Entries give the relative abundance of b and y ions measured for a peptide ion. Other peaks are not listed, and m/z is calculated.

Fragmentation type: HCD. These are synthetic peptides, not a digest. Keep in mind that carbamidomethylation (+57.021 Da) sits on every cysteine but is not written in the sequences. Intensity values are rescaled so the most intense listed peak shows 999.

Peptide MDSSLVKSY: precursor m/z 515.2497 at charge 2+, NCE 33
182.0812 678 y1
247.0747 899 b2
269.1132 411 y2
334.1067 127 b3
397.2082 999 y3
496.2766 398 y4
534.2228 44 b5
609.3607 178 y5
696.3926 213 y6
783.4247 405 y7
848.4182 83 b8
898.4517 389 y8

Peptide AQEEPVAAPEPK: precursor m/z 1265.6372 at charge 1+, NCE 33
147.1128 13 y1
200.1030 105 b2
244.1656 839 y2
329.1456 100 b3
373.2082 27 y3
458.1881 217 b4
470.2609 999 y4
541.2980 444 y5
555.2409 62 b5
612.3351 388 y6
654.3093 91 b6
725.3464 231 b7
796.3835 353 b8
808.4564 506 y8
893.4363 16 b9
937.4989 94 y9
1022.4789 77 b10
1066.5415 59 y10

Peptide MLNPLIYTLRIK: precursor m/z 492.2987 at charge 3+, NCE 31
147.1128 48 y1
245.1318 287 b2
260.1969 39 y2
265.1947 6 y4^2
315.7185 23 y5^2
359.1747 150 b3
397.2502 96 y6^2
416.2980 63 y3
453.7922 72 y7^2
456.2275 77 b4
510.3342 77 y8^2
529.3820 130 y4
558.8606 999 y9^2
569.3116 65 b5
615.8821 518 y10^2
630.4297 400 y5
672.4241 211 y11^2
682.3956 26 b6
793.4930 998 y6
906.5771 579 y7
1019.6612 131 y8
1116.7140 97 y9

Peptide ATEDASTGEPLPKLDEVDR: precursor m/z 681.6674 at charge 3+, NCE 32
173.0921 431 b2
175.1190 268 y1
389.2143 75 y3
417.1616 153 b4
437.7351 40 y7^2
486.2614 702 y8^2
488.1987 40 b5
518.2569 222 y4
591.3299 710 y10^2
633.2839 184 y5
684.3619 344 y12^2
734.8857 499 y13^2
746.3679 234 y6
778.4017 679 y14^2
813.9203 421 y15^2
871.4338 486 y16^2
874.4629 87 y7
935.9551 179 y17^2
971.5156 999 y8
1084.5997 61 y9
1181.6525 638 y10
1367.7166 78 y12

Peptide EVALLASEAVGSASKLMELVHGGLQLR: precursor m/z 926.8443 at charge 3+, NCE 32
175.1190 224 y1
229.1183 300 b2
288.2030 55 y2
300.1554 764 b3
390.7274 121 y7^2
413.2395 450 b4
416.2616 48 y3
440.2616 40 y8^2
526.3235 163 b5
586.3671 77 y5
597.3607 121 b6
643.3886 379 y6
684.3926 53 b7
747.4347 57 y13^2
780.4475 473 y7
790.9507 45 y14^2
826.4692 61 y15^2
869.9853 94 y16^2
879.5159 155 y8
884.4724 67 b9
898.4960 495 y17^2
948.0302 299 y18^2
983.5408 372 b10
983.5488 372 y19^2
992.6000 141 y9
1040.5623 86 b11
1048.0701 233 y20^2
1091.5861 582 y21^2
1121.6426 115 y10
1127.1046 792 y22^2
1127.5942 999 b12
1183.6466 422 y23^2
1240.1887 91 y24^2
1252.6831 194 y11
1275.7073 102 y25^2
1365.7671 125 y12

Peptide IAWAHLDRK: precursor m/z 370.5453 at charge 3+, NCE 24
147.1128 6 y1
185.1284 65 b2
266.1661 2 y4^2
303.2139 52 y2
334.6956 214 y5^2
370.2141 194 y6^2
371.2078 12 b3
418.2408 45 y3
442.2449 2 b4
463.2538 419 y7^2
498.7723 999 y8^2
531.3250 113 y4
579.3038 10 b5
668.3839 115 y5
739.4210 126 y6
925.5002 1 y7

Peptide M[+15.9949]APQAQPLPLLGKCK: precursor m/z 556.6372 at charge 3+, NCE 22
147.1128 3 y1
219.0798 223 b2
303.1756 3 y5^2
307.1435 4 y2
316.1326 4 b3
408.2440 75 y7^2
444.1911 12 b4
492.2599 26 y4
513.3124 43 y9^2
515.2283 15 b5
577.3417 12 y10^2
605.3439 12 y5
612.8603 32 y11^2
643.2868 97 b6
676.8896 20 y12^2
718.4280 6 y6
725.4160 999 y13^2
740.3396 13 b7
760.9345 29 y14^2
815.4808 195 y7
853.4236 20 b8
928.5648 3 y8
1025.6176 32 y9
1063.5604 2 b10
1153.6761 2 y10
1224.7133 8 y11